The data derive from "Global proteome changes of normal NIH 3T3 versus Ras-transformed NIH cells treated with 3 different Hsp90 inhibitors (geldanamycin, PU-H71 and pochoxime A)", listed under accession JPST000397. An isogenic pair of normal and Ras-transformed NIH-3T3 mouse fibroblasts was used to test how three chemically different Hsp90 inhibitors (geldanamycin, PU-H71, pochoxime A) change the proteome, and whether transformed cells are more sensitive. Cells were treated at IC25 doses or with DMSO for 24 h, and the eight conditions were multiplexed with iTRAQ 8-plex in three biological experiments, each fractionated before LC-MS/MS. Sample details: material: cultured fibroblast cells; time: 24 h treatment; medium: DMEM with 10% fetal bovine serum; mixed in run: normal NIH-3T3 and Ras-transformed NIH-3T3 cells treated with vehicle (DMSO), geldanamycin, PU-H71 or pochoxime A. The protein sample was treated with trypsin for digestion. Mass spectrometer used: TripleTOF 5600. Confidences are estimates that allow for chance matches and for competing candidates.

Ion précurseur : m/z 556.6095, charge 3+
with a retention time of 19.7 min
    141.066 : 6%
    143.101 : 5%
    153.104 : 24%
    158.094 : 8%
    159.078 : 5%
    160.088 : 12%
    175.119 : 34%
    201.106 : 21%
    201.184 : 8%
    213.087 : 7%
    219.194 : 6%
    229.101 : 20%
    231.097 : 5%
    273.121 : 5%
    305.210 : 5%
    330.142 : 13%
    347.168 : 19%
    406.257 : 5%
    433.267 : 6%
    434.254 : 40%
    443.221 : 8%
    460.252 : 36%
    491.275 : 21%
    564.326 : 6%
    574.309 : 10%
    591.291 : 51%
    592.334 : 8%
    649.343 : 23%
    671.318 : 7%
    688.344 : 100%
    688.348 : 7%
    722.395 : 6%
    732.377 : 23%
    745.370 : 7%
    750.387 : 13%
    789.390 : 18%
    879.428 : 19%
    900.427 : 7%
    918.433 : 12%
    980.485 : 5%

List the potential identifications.
[+304.2054]-EGTGTETPMIGDR, probability 0.99

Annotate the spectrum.
688.34: y6+, 591.29: y5+, 434.25: b1+, 460.25: y4+, 175.12: y1+, 732.38: b5-H2O+, 649.34: b4+, 491.28: b2+, 201.11: int PM-CO, 229.10: int PM, 879.43: b6+, 347.17: y3+, 789.39: y7+, 750.39: b5+, 330.14: y3-NH3+, 918.43: y8+, 574.31: b3-H2O+, 158.09: y1-NH3+, 443.22: y4-NH3+, 213.09: int TE-H2O, 671.32: y6-NH3+, 900.43: y8-H2O+, 141.07: int GT-H2O, 564.33: a3+, 722.40: a5+, 305.21: tag ion, 406.26: a1+, 159.08: int GT, 980.49: b7+, 231.10: int TE, 273.12: y2-NH3+

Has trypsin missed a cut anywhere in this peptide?
None were missed.

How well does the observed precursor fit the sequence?
The theoretical m/z is 556.6119, which gives an error of -4.3 ppm.

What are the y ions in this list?
y1, y3, y4, y5, y6, y7 and y8.

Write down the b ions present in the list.
b1, b2, b4, b5, b6 and b7.